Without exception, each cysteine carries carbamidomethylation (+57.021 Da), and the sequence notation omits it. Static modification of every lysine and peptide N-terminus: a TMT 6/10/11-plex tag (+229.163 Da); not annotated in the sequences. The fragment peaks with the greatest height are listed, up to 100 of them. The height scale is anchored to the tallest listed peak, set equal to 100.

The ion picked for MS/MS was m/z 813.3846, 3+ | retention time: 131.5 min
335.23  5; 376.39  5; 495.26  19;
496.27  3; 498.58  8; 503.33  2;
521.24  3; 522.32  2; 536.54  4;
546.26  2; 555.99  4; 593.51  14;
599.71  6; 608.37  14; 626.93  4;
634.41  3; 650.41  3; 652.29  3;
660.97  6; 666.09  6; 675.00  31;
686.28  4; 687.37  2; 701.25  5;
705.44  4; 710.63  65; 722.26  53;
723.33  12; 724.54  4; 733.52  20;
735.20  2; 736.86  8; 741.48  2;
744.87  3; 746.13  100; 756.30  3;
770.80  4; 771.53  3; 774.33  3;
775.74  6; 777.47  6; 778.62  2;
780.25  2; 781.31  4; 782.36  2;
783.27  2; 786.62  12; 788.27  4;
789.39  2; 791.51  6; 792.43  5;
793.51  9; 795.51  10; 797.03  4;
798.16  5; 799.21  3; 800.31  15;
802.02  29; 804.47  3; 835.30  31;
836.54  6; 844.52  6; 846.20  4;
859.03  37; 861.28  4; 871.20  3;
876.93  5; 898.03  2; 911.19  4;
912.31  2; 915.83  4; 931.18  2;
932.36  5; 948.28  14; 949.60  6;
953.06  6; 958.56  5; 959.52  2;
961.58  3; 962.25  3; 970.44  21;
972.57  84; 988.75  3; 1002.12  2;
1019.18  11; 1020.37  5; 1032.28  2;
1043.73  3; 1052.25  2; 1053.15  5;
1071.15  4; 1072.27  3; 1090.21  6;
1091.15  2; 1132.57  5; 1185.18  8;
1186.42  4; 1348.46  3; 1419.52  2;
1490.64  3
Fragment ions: [(335.23, "y2"), (495.26, "y3"), (608.37, "y4"), (722.26, "y5"), (835.30, "y6"), (948.28, "y7"), (1019.18, "y8"), (871.20, "b5"), (970.44, "b6"), (593.51, "b9 2+"), (1348.46, "b10"), (675.00, "b10 2+"), (1419.52, "b11"), (710.63, "b11 2+"), (1490.64, "b12"), (746.13, "b12 2+"), (802.02, "b13 2+"), (859.03, "b14 2+"), (972.57, "b16 2+"), (793.51, "b13-H2O 2+"), (496.27, "y3 iso1"), (723.33, "y5 iso1"), (1020.37, "y8 iso1")]
First choice: YESDM[+15.9949]VTGGYAALINLCCR
Estimated confidence: very strong, 99%
Other contenders: nothing close
Mods: oxidation on M5
Chemical formula: C100[13C]4H165N26[15N]O34S3
Precursor error: +1.7 ppm
Explained intensity: 62%
Bonds covered: 11 of 18
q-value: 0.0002
Protein: Leucine-rich PPR motif-containing protein, mitochondrial (LRPPRC, P42704)
Precursor neutral mass: 2437.132 Da

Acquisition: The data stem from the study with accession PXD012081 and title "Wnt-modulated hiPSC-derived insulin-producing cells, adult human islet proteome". The material is from Homo sapiens. The digestion used trypsin. The instrument in this experiment was Orbitrap Fusion; ions were fragmented by CID. Fragment masses are of low resolution, good to about 0.5 m/z.